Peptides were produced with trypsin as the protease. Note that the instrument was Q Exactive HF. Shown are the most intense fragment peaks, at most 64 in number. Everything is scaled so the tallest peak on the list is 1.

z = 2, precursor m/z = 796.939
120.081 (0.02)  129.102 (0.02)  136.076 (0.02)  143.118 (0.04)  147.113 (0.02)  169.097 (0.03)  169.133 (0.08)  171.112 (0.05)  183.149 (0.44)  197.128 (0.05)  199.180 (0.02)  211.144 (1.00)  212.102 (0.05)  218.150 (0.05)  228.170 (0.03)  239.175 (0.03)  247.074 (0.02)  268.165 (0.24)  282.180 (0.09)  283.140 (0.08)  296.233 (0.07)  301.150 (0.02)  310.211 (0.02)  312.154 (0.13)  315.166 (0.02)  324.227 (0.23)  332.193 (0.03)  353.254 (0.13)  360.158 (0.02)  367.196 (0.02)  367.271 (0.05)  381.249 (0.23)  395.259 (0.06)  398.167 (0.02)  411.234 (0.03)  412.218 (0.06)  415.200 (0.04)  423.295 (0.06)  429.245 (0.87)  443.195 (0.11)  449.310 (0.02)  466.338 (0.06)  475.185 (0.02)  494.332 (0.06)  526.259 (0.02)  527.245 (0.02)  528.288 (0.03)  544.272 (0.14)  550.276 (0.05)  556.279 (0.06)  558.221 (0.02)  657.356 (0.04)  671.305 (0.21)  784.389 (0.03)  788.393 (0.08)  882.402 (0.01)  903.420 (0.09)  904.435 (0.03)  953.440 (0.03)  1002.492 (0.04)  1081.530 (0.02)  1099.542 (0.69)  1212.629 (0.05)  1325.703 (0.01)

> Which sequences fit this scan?
VAPLIPVDMIDPNAK (confident, 99%)

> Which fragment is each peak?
{"y1-H2O": 129.102, "a2": 143.118, "y1": 147.113, "int(AP)": 169.097, "int(PV-CO)": 169.133, "b2": 171.112, "int(PL-CO)": 183.149, "int(PV)": 197.128, "int(PL)": 211.144, "int(PN)": 212.102, "y2": 218.150, "int(DM)": 247.074, "b3": 268.165, "int(APL)": 282.180, "int(PNA)": 283.140, "int(IPV)": 310.211, "int(PVD)": 312.154, "y3-NH3": 315.166, "int(PLI)": 324.227, "y3": 332.193, "a4": 353.254, "int(DMI)": 360.158, "b4": 381.249, "int(DPNA)": 398.167, "y4-H2O": 411.234, "y4-NH3": 412.218, "int(LIPV)": 423.295, "y4": 429.245, "int(PVDM)": 443.195, "a5": 466.338, "int(DMID)": 475.185, "b5": 494.332, "y5-H2O": 526.259, "y5-NH3": 527.245, "y5": 544.272, "y10 2+": 550.276, "int(PVDMI)": 556.279, "y6": 657.356, "int(PVDMID)": 671.305, "y7": 788.393, "y8": 903.420, "y9": 1002.492, "y10-H2O": 1081.530, "y10": 1099.542, "y11": 1212.629, "y12": 1325.703}

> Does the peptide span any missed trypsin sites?
None.

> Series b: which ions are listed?
b2, b3, b4 and b5.

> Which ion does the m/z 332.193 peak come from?
m/z 332.193 = y3; the last 3 residues (NAK), charge 1+.